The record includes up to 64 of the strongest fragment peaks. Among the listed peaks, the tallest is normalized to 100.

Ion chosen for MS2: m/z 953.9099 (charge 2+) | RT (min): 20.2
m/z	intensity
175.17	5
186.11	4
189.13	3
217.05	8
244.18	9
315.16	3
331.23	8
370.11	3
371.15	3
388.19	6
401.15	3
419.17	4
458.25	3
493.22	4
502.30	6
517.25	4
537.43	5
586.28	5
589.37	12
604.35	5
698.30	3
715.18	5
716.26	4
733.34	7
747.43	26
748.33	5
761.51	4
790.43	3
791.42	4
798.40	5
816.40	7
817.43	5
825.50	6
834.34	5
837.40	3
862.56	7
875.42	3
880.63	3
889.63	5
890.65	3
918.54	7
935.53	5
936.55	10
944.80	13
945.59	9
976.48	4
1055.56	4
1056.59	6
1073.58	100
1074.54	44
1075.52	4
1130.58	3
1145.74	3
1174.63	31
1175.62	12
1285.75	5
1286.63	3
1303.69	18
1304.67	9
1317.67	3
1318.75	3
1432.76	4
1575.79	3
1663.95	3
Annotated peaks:
y(1) +R	175.17
y(3) +GV	331.23
y(5) +GN	502.30
y(6) +S	589.37
y(8) +GT	747.43
y(9) +D	862.56
y(10) +N	976.48
y(11) +P	1073.58
y(11)++	537.43
y(12) +T	1174.63
y(13) +E	1303.69
b(2) +SE	217.05
b(4) +SD	419.17
b(6) +GQ	604.35
b(7) +E	733.34
b(8) +T	834.34
y(11)-H2O	1055.56
y(11)-NH3	1056.59
y(13)-H2O	1285.75
b(4)-H2O	401.15
b(5)-H2O	458.25
b(6)-H2O	586.28
b(8)-H2O	816.40
a(2)	189.13
parent-H2O++	944.80
y(8) isotope	748.33
y(11) isotope	1074.54
y(12) isotope	1175.62
y(13) isotope	1304.67
Sequence: SESDGQETPNDGTSGNGVR
Assignment confidence: very strong
Molecular formula: C72H115N25O36
Explained intensity: 71%
Cleavages seen: 12 of 18
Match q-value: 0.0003
Precursor neutral mass: 1905.805 Da
Residues the ladder does not order: S1-E2, S3-D4, G5-Q6, G12-T13, G15-N16, G17-V18

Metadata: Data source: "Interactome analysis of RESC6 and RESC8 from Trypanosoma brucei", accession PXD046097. The sample originates from Trypanosoma brucei. Sample details: strain: procyclic form 29-13; material: mitochondrial extract; extract: streptavidin pulldown of biotinylated proteins; genotype: RESC6-TurboID, RESC14 RNAi. Cleavage enzyme: trypsin. Precursors were fragmented using HCD; instrument: Orbitrap Fusion Lumos. Fragments were measured at unit resolution, so match them within 0.5 m/z.